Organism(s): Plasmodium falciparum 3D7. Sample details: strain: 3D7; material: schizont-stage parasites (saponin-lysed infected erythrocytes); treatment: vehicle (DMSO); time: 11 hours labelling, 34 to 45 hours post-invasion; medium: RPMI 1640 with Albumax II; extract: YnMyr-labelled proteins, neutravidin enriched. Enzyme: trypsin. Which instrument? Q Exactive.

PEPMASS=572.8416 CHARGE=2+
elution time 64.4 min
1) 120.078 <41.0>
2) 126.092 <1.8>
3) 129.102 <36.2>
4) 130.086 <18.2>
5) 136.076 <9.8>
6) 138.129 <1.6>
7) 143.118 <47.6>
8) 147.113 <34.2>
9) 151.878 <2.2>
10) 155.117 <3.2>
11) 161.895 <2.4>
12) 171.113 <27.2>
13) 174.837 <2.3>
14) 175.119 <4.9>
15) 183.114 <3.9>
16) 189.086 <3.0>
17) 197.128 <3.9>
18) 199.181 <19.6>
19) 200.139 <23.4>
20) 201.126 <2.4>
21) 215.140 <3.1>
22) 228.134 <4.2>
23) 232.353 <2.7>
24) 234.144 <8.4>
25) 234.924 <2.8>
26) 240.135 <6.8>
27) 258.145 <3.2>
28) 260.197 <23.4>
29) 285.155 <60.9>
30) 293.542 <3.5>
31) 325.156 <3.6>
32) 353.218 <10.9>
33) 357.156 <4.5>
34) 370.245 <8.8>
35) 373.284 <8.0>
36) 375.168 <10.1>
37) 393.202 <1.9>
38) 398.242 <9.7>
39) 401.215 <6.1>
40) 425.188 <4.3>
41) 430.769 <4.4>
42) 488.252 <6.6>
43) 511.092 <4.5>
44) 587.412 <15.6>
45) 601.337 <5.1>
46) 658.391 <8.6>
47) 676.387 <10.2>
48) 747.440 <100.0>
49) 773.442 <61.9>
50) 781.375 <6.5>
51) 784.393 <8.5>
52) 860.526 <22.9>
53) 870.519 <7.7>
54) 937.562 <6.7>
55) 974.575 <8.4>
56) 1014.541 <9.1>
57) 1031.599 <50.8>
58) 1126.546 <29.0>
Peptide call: LGNIC(+57.02)TLLLK (confident)
Modifications: carbamidomethylation on C5
Formula: C51H93N13O14S
Error: +0.1 ppm
Explained intensity: 63%
Cleavages seen: 8 of 9
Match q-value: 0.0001
Precursor neutral mass: 1143.669 Da
Marked peaks: 747.440 [y6], 285.155 [b3], 1031.599 [y9], 143.118 [a2], 129.102 [y1-H2O], 147.113 [y1], 171.113 [b2], 200.139 [int. NI-CO], 260.197 [y2], 860.526 [y7], 130.086 [y1-NH3], 587.412 [y5], 375.168 [int. IC(+57.02)T], 398.242 [b4], 370.245 [a4], 974.575 [y8], 373.284 [y3], 488.252 [int. IC(+57.02)TL], 357.156 [int. IC(+57.02)T-H2O], 430.769 [y7++], 228.134 [int. NI], 197.128 [int. TL-H2O], 215.140 [int. TL]